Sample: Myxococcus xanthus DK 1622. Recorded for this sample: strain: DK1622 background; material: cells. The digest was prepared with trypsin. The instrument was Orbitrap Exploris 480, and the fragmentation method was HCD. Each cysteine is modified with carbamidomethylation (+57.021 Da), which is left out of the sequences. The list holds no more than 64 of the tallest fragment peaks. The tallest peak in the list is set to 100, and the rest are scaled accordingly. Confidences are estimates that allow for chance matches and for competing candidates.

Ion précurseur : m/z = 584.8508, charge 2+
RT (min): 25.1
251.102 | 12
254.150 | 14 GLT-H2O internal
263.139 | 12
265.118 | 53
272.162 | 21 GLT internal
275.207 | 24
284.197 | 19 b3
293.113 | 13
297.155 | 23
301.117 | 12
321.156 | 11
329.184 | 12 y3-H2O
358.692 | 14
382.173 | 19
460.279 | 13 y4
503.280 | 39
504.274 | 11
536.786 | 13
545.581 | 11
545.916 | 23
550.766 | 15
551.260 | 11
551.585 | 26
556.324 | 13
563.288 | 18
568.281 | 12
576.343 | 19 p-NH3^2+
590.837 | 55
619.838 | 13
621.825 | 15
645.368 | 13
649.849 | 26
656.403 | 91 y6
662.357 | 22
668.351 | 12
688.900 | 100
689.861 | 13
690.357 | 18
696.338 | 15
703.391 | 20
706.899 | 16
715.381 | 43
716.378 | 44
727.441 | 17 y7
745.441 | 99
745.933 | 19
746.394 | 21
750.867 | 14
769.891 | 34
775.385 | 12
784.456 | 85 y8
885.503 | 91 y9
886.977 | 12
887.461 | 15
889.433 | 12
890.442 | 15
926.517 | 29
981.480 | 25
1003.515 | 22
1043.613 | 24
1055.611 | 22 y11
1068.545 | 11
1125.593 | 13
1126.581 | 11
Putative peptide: LGLTGAPVIEAK (99%)
Mods: none; Chemical formula: C53H93N13O16; Calculated mass: 1167.6863 Da; Mass error: +0.6 ppm; Cleavages seen: 6 of 11; Stretches of unproven order: G2-L3, P7-V8, I9-K12